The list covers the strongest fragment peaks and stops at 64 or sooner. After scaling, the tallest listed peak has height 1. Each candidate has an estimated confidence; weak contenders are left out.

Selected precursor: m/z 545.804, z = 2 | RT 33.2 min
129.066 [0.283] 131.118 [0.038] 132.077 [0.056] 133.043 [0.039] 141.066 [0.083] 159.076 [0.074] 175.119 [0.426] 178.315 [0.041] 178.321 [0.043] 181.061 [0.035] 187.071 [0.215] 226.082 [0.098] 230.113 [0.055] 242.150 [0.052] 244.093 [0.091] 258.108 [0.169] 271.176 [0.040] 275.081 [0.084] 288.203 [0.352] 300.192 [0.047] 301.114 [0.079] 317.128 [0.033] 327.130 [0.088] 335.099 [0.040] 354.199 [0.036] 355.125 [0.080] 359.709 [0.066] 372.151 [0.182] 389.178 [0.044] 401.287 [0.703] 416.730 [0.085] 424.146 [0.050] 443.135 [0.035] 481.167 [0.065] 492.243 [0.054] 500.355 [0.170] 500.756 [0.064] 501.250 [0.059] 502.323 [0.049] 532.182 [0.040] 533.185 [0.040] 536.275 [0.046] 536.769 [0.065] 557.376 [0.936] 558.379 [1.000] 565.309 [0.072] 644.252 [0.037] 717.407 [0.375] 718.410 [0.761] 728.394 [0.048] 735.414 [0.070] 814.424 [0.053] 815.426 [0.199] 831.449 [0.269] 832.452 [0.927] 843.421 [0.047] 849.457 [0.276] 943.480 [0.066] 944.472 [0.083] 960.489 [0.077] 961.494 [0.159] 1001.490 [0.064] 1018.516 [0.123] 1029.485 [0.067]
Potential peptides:
1. LQNGLYVQR | good, 90%
Monoisotopic mass: 1089.5931 Da; Share of listed intensity explained: 10%; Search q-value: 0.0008; Measured neutral mass: 1089.593 Da; Order not fixed by the main ion series: L1-Q2, G4-L5, Y6-Q8
Marked peaks:
- 175.119: y1
- 565.309: y4
- 735.414: y6
- 849.457: y7
- 242.150: b2
- 960.489: y8-NH3
Probable second peptide in the scan: AGENC(+57.02)GVLLR [z=2] - b2 129.066, b3 258.108, y2 288.203, b4 372.151, y3 401.287, y4 500.355, b5 532.182, y5 557.376, y6 717.407, y7 831.449

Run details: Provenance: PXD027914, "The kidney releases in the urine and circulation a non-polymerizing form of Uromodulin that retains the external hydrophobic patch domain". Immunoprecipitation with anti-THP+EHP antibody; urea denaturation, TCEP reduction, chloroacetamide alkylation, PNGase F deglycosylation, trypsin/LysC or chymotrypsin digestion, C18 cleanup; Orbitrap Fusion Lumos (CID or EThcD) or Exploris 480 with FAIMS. Digestion protease: trypsin. Fragmentation by HCD.